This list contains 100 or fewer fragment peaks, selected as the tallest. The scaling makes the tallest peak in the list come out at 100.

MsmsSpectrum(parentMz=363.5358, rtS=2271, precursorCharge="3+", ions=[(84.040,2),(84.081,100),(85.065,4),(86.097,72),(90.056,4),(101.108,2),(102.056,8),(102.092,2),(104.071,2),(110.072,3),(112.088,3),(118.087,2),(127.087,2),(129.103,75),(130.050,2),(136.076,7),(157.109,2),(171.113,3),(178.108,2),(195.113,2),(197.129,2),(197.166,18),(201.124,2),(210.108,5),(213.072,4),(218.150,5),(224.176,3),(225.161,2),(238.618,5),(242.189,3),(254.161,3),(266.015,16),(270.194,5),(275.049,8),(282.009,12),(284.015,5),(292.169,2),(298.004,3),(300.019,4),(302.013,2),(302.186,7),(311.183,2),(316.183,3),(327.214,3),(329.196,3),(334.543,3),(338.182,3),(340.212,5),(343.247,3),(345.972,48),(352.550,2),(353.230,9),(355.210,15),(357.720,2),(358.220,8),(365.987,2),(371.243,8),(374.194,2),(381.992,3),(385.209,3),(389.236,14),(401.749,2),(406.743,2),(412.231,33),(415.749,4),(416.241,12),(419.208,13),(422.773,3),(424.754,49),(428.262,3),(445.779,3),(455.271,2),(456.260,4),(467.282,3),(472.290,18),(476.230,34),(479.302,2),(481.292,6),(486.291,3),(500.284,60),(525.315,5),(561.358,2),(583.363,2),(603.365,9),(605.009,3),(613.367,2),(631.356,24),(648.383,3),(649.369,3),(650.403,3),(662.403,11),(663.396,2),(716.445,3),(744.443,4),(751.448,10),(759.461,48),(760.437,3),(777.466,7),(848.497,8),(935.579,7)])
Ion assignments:
immonium L/I	86.097
immonium E	102.056
immonium R-NH3	112.088
b2-NH3++	127.087
y3-CH4SO++	178.108
y3++	210.108
y4++	238.618
b2+	270.194
int. GPR	311.183
a3+	343.247
b3-H2O+	353.230
y3-CH4SO+	355.210
b3+	371.243
y4-CH4SO+	412.231
y3+	419.208
a4+	472.290
y4+	476.230
b4+	500.284
y5-CH4SO+	525.315
b5+	613.367
Assignment: RLTEIGPRM[Oxidation]
Probability: 99%
Runners-up: nothing close
Monoisotopic mass: 1087.5808 Da
Precursor error: +4.4 ppm
Cleavages seen: 5 of 8
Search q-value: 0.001
Source protein: Suppressor of SWI4 1 homolog (PPAN, Q9NQ55)
Residues: 271-279
Protein's organism: Homo sapiens
Order taken from the database: R1-L2, P7-M9

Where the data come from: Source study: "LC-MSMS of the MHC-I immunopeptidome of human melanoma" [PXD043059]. The sample originates from Homo sapiens. The sample: extract: MHC class I immunoprecipitated peptides. The analysis was done without digesting the sample with a protease. The mass spectrometer was orbitrap.